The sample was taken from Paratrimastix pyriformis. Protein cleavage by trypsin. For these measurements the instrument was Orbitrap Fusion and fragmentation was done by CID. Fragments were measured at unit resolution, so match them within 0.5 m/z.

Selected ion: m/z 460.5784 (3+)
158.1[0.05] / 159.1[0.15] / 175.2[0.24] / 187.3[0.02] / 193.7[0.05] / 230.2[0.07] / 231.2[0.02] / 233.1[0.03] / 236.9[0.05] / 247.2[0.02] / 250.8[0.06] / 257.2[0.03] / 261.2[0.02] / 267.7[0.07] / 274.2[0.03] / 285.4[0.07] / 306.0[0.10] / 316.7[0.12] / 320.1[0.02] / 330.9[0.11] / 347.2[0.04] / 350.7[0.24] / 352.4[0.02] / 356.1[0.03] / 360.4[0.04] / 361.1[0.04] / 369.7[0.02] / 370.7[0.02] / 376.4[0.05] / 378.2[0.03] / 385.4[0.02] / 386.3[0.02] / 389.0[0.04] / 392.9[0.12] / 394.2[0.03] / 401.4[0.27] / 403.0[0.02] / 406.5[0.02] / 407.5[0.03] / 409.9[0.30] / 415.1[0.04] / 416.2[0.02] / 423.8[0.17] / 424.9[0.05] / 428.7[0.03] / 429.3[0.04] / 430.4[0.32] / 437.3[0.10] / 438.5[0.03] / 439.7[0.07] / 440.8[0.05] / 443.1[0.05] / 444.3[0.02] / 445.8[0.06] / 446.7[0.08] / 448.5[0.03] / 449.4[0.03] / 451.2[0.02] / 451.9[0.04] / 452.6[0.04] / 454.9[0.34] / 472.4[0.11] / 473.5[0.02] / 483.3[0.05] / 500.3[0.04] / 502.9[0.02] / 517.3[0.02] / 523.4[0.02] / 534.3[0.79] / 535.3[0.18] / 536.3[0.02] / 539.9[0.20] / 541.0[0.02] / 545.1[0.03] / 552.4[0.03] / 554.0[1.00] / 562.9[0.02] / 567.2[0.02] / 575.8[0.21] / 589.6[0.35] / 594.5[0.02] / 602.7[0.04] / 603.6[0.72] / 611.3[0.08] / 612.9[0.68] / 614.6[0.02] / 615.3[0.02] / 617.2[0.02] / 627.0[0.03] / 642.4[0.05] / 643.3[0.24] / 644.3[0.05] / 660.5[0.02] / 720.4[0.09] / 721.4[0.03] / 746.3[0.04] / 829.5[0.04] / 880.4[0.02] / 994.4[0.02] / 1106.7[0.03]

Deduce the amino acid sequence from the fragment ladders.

From precursor m/z 460.5784 and charge 3+, the neutral mass comes to 1378.713 Da.

y ions in order from the C-terminus, measured from water plus a proton (19.018):
y1 175.2: +156.2 = R
y2 274.2: +99.0 = V
y3 437.3: +163.1 = Y
y4 534.3: +97.0 = P
y5 720.4: +186.1 = W
y6 880.4: +160.0 = C(+57.02)
y7 994.4: +114.0 = N
From: last y ion; to: whole peptide (MH+); difference: 385.3 = R with the terminal +229.16

The b series is read from the N-terminus and starts from a proton (1.007):
b1 386.3: +385.3 = R with the terminal +229.16
b2 500.3: +114.0 = N
b3 660.5: +160.2 = C(+57.02)
b? 1106.7: +446.2 = an open gap
From: last b ion; to: whole peptide (MH+ - H2O); difference: 255.0 = a gap, perhaps R + V

With a calculated mass of 1378.713 Da, (tmt)-RNC(cam)WPYVR is the matched peptide.

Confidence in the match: 99%
Labelled peaks: y1 = 175.2; y2 = 274.2; y3 = 437.3; y4 = 534.3; y4²⁺ = 267.7; y5 = 720.4; y6 = 880.4; y7 = 994.4; b1 = 386.3; b2 = 500.3; b3 = 660.5; b3²⁺ = 330.9; b4²⁺ = 423.8; b6 = 1106.7; b6²⁺ = 554.0; b7²⁺ = 603.6; b3-H2O = 642.4; b3-NH3 = 643.3; b5²⁺ or a2 = 472.4; p-H2O³⁺ = 454.9; immonium W = 159.1; y3 isotope = 438.5; y4 isotope = 535.3; b3-NH3 isotope = 644.3; y5 isotope = 721.4